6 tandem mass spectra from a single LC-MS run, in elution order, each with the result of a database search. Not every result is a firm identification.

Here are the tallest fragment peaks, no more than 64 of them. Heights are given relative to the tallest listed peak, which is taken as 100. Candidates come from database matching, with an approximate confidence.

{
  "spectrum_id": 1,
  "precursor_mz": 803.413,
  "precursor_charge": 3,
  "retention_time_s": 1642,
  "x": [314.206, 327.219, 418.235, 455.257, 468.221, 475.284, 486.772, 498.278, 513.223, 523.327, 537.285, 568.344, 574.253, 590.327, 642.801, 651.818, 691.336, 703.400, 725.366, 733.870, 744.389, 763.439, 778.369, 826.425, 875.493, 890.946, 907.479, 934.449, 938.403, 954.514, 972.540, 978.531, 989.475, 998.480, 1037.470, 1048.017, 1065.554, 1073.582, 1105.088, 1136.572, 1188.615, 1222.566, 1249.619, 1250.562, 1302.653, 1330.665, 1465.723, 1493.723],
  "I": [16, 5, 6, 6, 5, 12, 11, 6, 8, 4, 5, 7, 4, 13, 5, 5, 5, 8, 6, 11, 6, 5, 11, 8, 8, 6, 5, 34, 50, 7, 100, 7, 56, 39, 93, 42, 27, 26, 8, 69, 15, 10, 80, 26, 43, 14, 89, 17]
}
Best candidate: VTIVQSS(fo)TVYNDTPATIDKAEK
Conf.: 40%
Alternatives: VTIVQSST(fo)VYNDTPATIDKAEK (30%); VTIVQS(fo)STVYNDTPATIDKAEK (20%)
These differ only in where the modification sits.
Assigned peaks (best match):
b3	314.206
y4	475.284
y9²⁺	486.772
b5-H2O	523.327
y10²⁺	537.285
y12²⁺	651.818
y6	703.400
b8-H2O	826.425
y8	875.493
y16²⁺	890.946
y17²⁺	934.449
y9-H2O	954.514
y9	972.540
y18-H2O²⁺	989.475
y18²⁺	998.480
y19²⁺	1048.017
y10	1073.582
y11	1188.615
y12	1302.653
y13	1465.723

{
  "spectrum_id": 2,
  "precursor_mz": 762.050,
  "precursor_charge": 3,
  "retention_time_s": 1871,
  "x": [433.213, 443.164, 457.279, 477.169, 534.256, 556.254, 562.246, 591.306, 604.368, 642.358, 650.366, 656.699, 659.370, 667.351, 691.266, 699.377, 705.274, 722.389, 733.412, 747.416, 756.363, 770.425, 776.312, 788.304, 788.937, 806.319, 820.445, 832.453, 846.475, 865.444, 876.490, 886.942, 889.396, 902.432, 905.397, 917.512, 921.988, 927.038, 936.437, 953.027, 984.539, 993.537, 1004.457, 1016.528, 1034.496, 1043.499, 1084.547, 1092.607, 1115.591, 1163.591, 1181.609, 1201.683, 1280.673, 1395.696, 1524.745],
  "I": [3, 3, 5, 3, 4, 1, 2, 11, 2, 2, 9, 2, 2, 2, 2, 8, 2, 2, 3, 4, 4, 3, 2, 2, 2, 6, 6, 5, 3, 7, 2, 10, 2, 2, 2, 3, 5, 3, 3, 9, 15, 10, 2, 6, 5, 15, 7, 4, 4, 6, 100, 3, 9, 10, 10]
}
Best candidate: VVTID(-h2o)SYEDVPTYSEESLKK
Conf.: 65%
Alternatives: VVTIDS(-h2o)YEDVPTYSEESLKK (15%)
These differ only in where the modification sits.
Assigned peaks (best match):
y10²⁺	591.306
y5	604.368
y6	733.412
precursor-NH3³⁺	756.363
y7	820.445
y16²⁺	936.437
b9	1004.457
y18-H2O²⁺	1034.496
y18²⁺	1043.499
y9	1084.547
y10-H2O	1163.591
y10	1181.609
y11	1280.673
y12	1395.696
y13	1524.745

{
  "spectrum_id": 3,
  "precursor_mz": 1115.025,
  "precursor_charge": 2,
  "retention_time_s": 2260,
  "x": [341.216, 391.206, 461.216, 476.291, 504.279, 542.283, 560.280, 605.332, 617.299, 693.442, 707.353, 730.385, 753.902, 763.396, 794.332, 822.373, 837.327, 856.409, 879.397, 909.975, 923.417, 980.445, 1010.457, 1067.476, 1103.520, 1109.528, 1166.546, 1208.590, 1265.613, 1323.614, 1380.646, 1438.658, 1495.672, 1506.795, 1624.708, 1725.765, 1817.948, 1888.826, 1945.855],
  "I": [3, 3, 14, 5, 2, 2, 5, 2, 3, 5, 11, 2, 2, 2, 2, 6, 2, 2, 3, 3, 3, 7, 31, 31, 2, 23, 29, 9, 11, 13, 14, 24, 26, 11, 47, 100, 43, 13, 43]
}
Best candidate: GILGYTEDDVVSTD(cam)FVGDNR
Conf.: 50%
Alternatives: GILGYTEDD(cam)VVSTDFVGDNR (10%); GILGYTED(cam)DVVSTDFVGDNR (5%); GILGYTE(cam)DDVVSTDFVGDNR (5%)
These differ only in where the modification sits.
Assigned peaks (best match):
b4	341.216
y4	461.216
a5	476.291
b5	504.279
y5	560.280
b6	605.332
y6	707.353
y7	879.397
y8	980.445
y9	1067.476
y10	1166.546
y11	1265.613
y12	1380.646
y13	1495.672
y14	1624.708
y15	1725.765
y16	1888.826
y17	1945.855

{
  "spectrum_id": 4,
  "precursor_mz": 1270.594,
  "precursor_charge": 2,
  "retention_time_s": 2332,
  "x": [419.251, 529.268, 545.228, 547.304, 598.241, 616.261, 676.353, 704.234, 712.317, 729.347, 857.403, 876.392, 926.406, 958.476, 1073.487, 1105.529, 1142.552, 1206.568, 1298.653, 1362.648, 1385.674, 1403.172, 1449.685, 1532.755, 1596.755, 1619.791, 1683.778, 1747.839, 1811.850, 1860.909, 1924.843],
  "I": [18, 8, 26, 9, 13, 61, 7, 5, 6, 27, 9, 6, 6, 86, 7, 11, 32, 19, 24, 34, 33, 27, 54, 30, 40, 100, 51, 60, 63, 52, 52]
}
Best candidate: SAAE(cam)EALQSFSGVTM(ox)PNAEQPFR
Conf.: 30%
Alternatives: SAAEE(cam)ALQSFSGVTM(ox)PNAEQPFR (30%); (cam)-SAAEEALQSFSGVTM(ox)PNAEQPFR (10%)
These differ only in where the modification sits.
Assigned peaks (best match):
y3	419.251
b5	545.228
y4	547.304
b6-H2O	598.241
b6	616.261
y5	676.353
b7	729.347
b8	857.403
y8	958.476
b10-H2O	1073.487
y9	1105.529
y10	1206.568
y12-CH4SO	1298.653
y12	1362.648
y13	1449.685
y14-CH4SO	1532.755
y14	1596.755
y15-CH4SO	1619.791
y15	1683.778
y16	1811.850

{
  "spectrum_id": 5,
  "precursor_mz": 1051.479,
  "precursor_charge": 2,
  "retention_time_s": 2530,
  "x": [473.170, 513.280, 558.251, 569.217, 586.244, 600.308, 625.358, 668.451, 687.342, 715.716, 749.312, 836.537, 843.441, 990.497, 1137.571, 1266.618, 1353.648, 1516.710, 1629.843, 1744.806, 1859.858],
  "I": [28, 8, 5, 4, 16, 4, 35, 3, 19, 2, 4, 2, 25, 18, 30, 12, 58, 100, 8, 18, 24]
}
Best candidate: (cam)-NADDIYSEFFGVSSPSGPR
Conf.: 50%
Alternatives: NAD(cam)DIYSEFFGVSSPSGPR (10%); NADD(cam)IYSEFFGVSSPSGPR (5%)
These differ only in where the modification sits.
Assigned peaks (best match):
b4	473.170
y5	513.280
a5	558.251
b5-NH3	569.217
b5	586.244
y6	600.308
y7	687.342
b6	749.312
y9	843.441
y10	990.497
y11	1137.571
y12	1266.618
y13	1353.648
y14	1516.710
y16	1744.806
y17	1859.858

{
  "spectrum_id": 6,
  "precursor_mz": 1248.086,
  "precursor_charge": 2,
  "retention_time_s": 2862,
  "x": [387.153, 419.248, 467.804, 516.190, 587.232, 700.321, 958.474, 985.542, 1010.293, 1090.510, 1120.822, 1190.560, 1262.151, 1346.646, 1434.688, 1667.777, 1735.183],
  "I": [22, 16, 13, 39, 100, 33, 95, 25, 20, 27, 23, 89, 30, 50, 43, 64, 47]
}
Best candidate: (fo)-SAAEEALQSFSGVTMPNAEQPFR
Conf.: 40%
Assigned peaks:
b4	387.153
y3	419.248
b5	516.190
b6	587.232
b7	700.321
y8	958.474
y10	1190.560
y12	1346.646
y15	1667.777

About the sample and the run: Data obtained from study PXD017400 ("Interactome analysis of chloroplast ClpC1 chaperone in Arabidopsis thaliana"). Sample: Arabidopsis thaliana. Sample conditions: material: rosette leaf, StrepTactin affinity eluate. Digestion of the proteins employed trypsin. The experiment used Q Exactive as its mass spectrometer.